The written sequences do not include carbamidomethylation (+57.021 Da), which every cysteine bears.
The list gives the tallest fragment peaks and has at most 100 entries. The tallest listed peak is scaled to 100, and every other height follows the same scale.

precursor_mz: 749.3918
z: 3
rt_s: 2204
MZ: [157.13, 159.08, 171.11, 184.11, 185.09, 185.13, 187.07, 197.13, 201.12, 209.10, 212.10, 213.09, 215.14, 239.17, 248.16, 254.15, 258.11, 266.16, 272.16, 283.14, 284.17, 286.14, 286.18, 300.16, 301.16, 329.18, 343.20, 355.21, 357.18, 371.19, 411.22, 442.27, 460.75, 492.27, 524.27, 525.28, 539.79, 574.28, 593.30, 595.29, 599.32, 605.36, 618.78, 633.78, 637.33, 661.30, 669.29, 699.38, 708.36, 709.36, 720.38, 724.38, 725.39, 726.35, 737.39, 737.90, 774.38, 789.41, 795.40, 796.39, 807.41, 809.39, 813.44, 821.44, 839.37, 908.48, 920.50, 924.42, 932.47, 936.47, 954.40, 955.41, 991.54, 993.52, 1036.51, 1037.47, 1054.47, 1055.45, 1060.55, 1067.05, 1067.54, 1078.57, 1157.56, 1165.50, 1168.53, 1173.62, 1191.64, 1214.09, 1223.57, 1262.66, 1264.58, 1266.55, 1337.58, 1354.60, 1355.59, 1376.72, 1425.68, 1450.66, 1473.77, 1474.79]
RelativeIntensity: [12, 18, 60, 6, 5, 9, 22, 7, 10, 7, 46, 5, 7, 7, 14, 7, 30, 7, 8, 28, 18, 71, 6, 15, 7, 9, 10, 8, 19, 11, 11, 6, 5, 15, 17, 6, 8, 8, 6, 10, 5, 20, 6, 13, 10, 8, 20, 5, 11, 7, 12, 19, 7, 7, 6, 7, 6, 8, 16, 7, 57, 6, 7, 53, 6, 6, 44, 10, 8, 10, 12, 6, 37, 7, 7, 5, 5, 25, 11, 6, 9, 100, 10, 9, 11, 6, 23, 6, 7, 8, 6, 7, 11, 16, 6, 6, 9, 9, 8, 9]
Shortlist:
#1 LGVDNNLKIDDLDPSIFETK (90%)
Elemental formula: C99H160N24O35 | Explained intensity: 18%
Peak labels: 248.16 y(2); 524.27 y(4); 724.38 y(6); 821.44 y(7); 411.22 y(7)(2+); 936.47 y(8); 525.28 y(9)(2+); 1067.05 y(19)(2+); 171.11 b(2); 599.32 b(11)(2+); 574.28 y(10)-NH3(2+); 595.29 b(6)-H2O; 708.36 b(7)-H2O; 709.36 b(7)-NH3; 796.39 b(15)-H2O(2+)
Probable second peptide in the scan: VADALTNAVAHVDDMPNALSALSDLHAHK/4 at m/z 749.88, with 284.17 y(2); 286.14 b(3); 357.18 b(4); 492.27 y(4); 605.36 y(5); 720.38 y(6); 807.41 y(7); 920.50 y(8); 991.54 y(9); 1078.57 y(10); 1191.64 y(11); 1376.72 y(13)

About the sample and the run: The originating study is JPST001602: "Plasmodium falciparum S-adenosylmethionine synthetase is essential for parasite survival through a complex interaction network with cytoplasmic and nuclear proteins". Digestion protease: trypsin. Fragmentation: HCD.